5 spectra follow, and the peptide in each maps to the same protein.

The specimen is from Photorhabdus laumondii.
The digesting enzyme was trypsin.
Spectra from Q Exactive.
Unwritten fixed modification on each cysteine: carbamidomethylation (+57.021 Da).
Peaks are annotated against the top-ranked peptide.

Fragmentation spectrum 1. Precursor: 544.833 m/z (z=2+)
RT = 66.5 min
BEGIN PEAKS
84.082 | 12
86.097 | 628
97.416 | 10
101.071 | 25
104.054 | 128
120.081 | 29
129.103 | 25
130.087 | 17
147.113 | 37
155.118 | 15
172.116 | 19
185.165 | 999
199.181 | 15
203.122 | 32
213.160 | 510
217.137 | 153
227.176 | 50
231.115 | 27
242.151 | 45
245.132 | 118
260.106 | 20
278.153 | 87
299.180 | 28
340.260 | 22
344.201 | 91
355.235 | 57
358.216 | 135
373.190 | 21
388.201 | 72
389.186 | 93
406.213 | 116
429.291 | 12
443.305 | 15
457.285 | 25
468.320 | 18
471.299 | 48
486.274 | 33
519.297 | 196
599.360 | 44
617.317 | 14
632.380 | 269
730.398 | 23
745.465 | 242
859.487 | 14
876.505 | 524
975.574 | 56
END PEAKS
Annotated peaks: K-NH3 immonium 84.082, L/I immonium 86.097, Q immonium 101.071, M immonium 104.054, y1-H2O 129.103, y1-NH3 130.087, y1 147.113, a2 185.165, int(LL-CO) 199.181, int(VM-CO) 203.122, b2 213.160, int(ML-CO) 217.137, int(LL) 227.176, int(VM) 231.115, int(LQ) 242.151, int(ML) 245.132, int(QM) 260.106, y2 278.153, int(LLL) 340.260, b3 344.201, int(LLQ) 355.235, int(MLL) 358.216, int(LQM) 373.190, y3-H2O 388.201, y3-NH3 389.186, y3 406.213, a4 429.291, b4 457.285, int(LLLQ) 468.320, int(MLLL) 471.299, int(LLQM) 486.274, y4 519.297, y5 632.380, y6 745.465, y7-NH3 859.487, y7 876.505, y8 975.574
Peptide: LVMLLLQMK
Match probability: 0.99

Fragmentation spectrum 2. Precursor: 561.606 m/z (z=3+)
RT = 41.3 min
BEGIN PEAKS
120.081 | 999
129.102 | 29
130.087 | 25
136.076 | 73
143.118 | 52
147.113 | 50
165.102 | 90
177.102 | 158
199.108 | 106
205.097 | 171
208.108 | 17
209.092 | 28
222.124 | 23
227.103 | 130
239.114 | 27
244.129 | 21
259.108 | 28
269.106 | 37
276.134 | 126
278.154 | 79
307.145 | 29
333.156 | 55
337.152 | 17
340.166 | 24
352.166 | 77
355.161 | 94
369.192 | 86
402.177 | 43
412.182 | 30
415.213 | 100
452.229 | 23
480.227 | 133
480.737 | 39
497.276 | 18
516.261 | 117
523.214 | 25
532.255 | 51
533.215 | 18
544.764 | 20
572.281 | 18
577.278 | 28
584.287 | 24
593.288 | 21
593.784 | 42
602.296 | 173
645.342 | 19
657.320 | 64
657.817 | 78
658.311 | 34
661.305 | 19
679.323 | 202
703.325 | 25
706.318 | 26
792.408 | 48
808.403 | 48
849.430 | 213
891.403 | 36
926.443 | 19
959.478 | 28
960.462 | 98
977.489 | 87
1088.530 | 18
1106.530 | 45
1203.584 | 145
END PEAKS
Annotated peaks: F immonium 120.081, y1-H2O 129.102, y1-NH3 130.087, Y immonium 136.076, y1 147.113, a2 177.102, int(PE-CO) 199.108, b2 205.097, y3 2+ 208.108, int(PE-H2O) 209.092, int(PE) 227.103, int(TH) 239.114, int(HM) 269.106, int(FQ) 276.134, y2 278.154, int(GFQ) 333.156, int(QPE-H2O) 337.152, y5 2+ 340.166, b3 352.166, int(QPE) 355.161, int(YTH) 402.177, int(PEQG) 412.182, y3 415.213, a4 452.229, b4 480.227, y8-NH3 2+ 480.737, y4 516.261, int(YTHM) 533.215, y9-H2O 2+ 544.764, b5 577.278, y10-H2O 2+ 593.288, y10-NH3 2+ 593.784, y10 2+ 602.296, y11-H2O 2+ 657.320, y11-NH3 2+ 657.817, y11-NH3 2+ 13C 658.311, y5 679.323, b12 2+ 703.325, b6 706.318, y6 792.408, y7 849.430, b8 891.403, y8-H2O 959.478, y8-NH3 960.462, y8 977.489, y9-H2O 1088.530, y9 1106.530, y10 1203.584
Peptide: FGFQPEQGLYTHMK
Match probability: 0.99

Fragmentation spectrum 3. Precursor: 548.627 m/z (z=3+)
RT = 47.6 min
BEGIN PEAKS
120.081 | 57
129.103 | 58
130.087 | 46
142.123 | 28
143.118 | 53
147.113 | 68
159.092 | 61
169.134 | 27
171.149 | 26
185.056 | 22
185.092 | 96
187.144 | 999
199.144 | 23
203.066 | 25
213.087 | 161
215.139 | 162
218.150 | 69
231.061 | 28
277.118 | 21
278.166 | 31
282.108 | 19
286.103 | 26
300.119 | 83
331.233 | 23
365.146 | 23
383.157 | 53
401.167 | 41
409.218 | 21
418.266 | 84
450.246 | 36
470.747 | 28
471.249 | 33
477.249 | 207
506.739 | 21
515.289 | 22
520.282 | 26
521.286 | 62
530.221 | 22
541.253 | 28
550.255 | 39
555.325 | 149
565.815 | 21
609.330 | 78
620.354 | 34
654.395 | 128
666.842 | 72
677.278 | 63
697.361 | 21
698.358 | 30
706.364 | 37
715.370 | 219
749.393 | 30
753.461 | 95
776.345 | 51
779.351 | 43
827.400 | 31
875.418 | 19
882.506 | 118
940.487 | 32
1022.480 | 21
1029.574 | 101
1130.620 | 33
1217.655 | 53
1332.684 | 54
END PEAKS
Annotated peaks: F immonium 120.081, y1-H2O 129.103, y1-NH3 130.087, y1 147.113, int(VV-CO) 171.149, int(DS-H2O) 185.056, int(PD-CO) 185.092, a2 187.144, int(VV) 199.144, int(DS) 203.066, int(PD) 213.087, b2 215.139, y2 218.150, int(FE) 277.118, y5 2+ 278.166, int(PDS-H2O) 282.108, int(PDS) 300.119, y3 331.233, int(PDST) 401.167, int(HSLA) 409.218, y4 418.266, y13 3+ 477.249, y9 2+ 515.289, y5 555.325, y10 2+ 565.815, y11 2+ 609.330, y6 654.395, y12 2+ 666.842, int(PDSTFE) 677.278, y13-H2O 2+ 706.364, y13 2+ 715.370, y7 753.461, y8 882.506, y9 1029.574, y10 1130.620, y11 1217.655, y12 1332.684
Peptide: TLPDSTFEVVHSLAK
Match probability: 0.99
Likely interfering peptide: HLPQDMGIEVAFAGR/3 at m/z 547.61, with y4 450.246, y5 521.286, y6 620.354, y7 749.393, b7 779.351

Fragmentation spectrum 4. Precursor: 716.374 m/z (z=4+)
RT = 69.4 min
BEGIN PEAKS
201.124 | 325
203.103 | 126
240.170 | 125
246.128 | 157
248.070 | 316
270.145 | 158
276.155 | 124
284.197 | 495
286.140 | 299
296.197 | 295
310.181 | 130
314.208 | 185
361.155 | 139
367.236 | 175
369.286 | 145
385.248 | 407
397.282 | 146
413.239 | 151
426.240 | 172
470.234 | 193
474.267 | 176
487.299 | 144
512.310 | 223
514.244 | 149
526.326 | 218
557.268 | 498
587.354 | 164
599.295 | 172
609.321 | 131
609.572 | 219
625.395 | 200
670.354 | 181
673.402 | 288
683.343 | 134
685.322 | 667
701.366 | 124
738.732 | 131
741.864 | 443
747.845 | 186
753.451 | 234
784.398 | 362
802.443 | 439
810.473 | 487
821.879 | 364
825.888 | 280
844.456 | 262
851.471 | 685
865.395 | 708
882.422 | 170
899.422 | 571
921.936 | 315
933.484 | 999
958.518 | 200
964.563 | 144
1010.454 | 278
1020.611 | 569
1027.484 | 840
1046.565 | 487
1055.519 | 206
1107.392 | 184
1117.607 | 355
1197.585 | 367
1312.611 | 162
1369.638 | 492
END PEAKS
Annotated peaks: int(SC) 248.070, y2 276.155, b3 284.197, int(LGD) 286.140, int(LSC) 361.155, a4 369.286, b4 397.282, int(GLIE) 413.239, y4 470.234, y9 2+ 514.244, b5 526.326, y5 557.268, y11 2+ 599.295, b6 625.395, y6 670.354, y13 2+ 685.322, y14 2+ 741.864, b7 753.451, y7 784.398, b8 810.473, y15 2+ 821.879, y16 2+ 865.395, y8 899.422, y17 2+ 921.936, y9-NH3 1010.454, b10 1020.611, y9 1027.484, y20 2+ 1055.519, y11 1197.585, y12 1312.611, y13 1369.638
Peptide: LGLIEVQGPILSCLGDGIQDNLSGHEK
Match probability: 0.99
Likely interfering peptide: LSIAIMESVLQAR/2 at m/z 715.91, with b2 201.124, b3 314.208, b4 385.248, y4 487.299, y6 673.402, y7 802.443, y8 933.484, y9 1046.565, y10 1117.607

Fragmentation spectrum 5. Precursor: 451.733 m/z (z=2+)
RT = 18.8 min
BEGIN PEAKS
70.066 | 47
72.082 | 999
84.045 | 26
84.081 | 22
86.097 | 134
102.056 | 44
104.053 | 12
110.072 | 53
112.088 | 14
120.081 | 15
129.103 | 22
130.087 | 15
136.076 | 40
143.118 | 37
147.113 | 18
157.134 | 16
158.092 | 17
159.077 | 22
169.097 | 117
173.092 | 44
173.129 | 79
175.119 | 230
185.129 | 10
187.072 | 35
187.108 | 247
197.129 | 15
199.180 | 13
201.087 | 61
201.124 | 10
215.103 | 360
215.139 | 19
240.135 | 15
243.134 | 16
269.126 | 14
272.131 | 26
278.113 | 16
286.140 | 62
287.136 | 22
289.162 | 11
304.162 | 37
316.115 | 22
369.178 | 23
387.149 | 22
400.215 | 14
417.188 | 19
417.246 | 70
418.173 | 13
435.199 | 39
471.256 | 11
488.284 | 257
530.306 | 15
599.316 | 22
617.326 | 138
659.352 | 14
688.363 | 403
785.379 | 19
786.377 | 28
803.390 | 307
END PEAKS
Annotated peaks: V immonium 72.082, E-H2O immonium 84.045, L/I immonium 86.097, E immonium 102.056, R-NH3 immonium 112.088, int(AL-CO) 157.134, y1-NH3 158.092, int(DA-CO) 159.077, int(AE-CO) 173.092, y1 175.119, int(AL) 185.129, int(DA) 187.072, a2 187.108, int(AE) 201.087, b2 215.103, int(LE-CO) 215.139, int(LE) 243.134, b3 286.140, y2-NH3 287.136, y2 304.162, int(DAE) 316.115, int(DAEA) 387.149, y3-NH3 400.215, y3 417.246, y4-NH3 471.256, y4 488.284, y5 617.326, y6 688.363, y7-H2O 785.379, y7 803.390
Peptide: VDAEALER
Match probability: 0.99

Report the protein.
Aspartate--ammonia ligase (asnA, Q7NA83).

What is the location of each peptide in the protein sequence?
LGLIEVQGPILSCLGDGIQDNLSGHEK (27-53), TLPDSTFEVVHSLAK (61-75), FGFQPEQGLYTHMK (84-97), VDAEALER (256-263), LVMLLLQMK (300-308).

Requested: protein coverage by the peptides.
covered=73; length=330 residues; coverage=22%